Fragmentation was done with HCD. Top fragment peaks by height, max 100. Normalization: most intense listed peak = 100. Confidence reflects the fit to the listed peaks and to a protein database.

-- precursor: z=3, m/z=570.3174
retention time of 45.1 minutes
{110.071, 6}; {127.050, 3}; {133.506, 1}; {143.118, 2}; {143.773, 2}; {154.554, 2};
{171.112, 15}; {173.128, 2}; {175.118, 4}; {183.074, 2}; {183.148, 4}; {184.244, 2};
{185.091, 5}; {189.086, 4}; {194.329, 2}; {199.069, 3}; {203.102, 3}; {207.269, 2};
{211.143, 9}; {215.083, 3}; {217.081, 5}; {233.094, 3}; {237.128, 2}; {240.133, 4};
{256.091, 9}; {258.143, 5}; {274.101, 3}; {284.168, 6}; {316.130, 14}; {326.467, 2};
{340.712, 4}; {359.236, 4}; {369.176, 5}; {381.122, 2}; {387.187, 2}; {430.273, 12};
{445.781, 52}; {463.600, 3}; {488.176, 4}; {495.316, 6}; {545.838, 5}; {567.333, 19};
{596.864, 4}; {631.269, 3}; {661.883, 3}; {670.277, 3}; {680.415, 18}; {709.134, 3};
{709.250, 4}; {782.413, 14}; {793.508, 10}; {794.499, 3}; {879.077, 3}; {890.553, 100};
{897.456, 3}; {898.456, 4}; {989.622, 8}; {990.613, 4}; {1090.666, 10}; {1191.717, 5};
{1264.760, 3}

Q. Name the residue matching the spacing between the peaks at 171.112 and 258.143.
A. The step is 87.031; serine (S) has residue mass 87.032 and matches it.

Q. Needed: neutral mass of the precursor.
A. The calculation (m/z − 1.00728) × 3 returns 1707.930 Da.

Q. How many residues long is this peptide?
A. 16 residues long.

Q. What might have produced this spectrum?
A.
  LGSEMTTVPLLHAAIR | very strong, 99%

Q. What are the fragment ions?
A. 110.071 imm(H), 143.118 a(2), 171.112 b(2), 175.118 y(1), 183.148 internal-PL-CO, 185.091 internal-TT-H2O, 189.086 internal-SE-CO, 199.069 internal-SE-H2O, 203.102 internal-TT, 211.143 internal-PL, 215.083 internal-MT-H2O, 217.081 internal-SE, 233.094 internal-MT, 240.133 b(3)-H2O, 256.091 internal-GSE-H2O, 258.143 b(3), 274.101 internal-GSE, 284.168 y(5) 2+, 340.712 y(6) 2+, 359.236 y(3), 369.176 b(4)-H2O, 387.187 b(4), 430.273 y(4), 445.781 y(8) 2+, 495.316 y(9) 2+, 545.838 y(10) 2+, 567.333 y(5), 661.883 y(12) 2+, 680.415 y(6), 793.508 y(7), 890.553 y(8), 989.622 y(9), 1090.666 y(10), 1191.717 y(11)

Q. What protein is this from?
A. Sorbitol dehydrogenase (SORD, Q00796), residues 275 to 290.

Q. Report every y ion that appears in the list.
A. y1, y3, y4, y5, y6, y7, y8, y9, y10, y11 and y12.